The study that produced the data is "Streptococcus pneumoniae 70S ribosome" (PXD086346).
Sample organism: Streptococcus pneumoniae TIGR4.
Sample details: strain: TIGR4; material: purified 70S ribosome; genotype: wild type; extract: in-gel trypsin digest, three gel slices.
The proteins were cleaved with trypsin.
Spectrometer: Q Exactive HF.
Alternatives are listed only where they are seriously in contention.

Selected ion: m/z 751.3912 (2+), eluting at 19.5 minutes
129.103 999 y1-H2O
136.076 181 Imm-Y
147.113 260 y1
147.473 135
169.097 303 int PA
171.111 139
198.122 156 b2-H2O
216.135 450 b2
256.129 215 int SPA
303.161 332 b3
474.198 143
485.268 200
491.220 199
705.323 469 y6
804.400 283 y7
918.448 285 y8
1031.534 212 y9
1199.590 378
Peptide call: SKSPALNVGYNSHK
Assignment confidence: confident, 99%
Modified residues: none
Molecular formula: C65H104N20O21
Error: -0.4 ppm
Intensity explained: 78%
Cleavages seen: 7 of 13
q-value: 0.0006
Protein: Small ribosomal subunit protein uS12 (rpsL, P0A4A7)
Observed mass: 1500.768 Da
Stretches of unproven order: S1-K2, P4-A5, G9-H13